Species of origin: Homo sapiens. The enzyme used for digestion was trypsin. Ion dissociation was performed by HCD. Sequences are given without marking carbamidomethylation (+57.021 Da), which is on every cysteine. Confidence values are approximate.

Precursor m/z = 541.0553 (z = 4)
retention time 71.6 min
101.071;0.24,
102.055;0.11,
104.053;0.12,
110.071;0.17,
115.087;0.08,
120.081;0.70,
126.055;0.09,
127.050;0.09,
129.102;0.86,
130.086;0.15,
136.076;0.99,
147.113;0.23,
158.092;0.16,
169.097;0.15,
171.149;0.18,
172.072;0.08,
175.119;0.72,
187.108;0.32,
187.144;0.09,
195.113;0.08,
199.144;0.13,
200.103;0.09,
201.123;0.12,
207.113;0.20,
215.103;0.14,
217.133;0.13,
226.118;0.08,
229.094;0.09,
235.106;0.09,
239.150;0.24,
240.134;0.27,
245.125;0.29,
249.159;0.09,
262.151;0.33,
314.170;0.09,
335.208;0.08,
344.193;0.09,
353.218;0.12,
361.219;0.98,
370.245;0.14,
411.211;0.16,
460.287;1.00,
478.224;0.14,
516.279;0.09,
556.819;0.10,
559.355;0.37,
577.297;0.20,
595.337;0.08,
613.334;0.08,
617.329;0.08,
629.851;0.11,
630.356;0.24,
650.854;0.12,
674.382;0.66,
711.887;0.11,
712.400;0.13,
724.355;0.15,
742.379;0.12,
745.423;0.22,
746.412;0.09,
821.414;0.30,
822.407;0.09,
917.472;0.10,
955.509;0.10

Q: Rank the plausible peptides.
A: QKLYTLQDKAQVADVVVSR (almost certain, 99%)

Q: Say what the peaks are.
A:
* 460.29 = y4
* 136.08 = imm Y
* 361.22 = y3
* 175.12 = y1
* 120.08 = b2-H2O++
* 674.38 = y6
* 559.36 = y5
* 262.15 = y2
* 187.11 = VS internal
* 245.13 = y2-NH3
* 240.13 = b2-NH3
* 239.15 = b2-H2O
* 101.07 = a1
* 745.42 = y7
* 171.15 = VV-CO internal
* 158.09 = y1-NH3
* 169.10 = VS-H2O internal
* 215.10 = DV internal
* 370.25 = b3
* 199.14 = VV internal
* 353.22 = b3-NH3
* 650.85 = b11-NH3++
* 344.19 = y3-NH3
* 314.17 = DVV internal
* 516.28 = b4-NH3
* 200.10 = AQ internal
* 595.34 = b10++
* 617.33 = b5-NH3

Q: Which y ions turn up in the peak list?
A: y1, y2, y3, y4, y5, y6 and y7.

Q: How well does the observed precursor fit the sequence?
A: Theoretical m/z = 541.0548, thus error = +0.8 ppm.

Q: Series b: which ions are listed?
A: b3 and b10.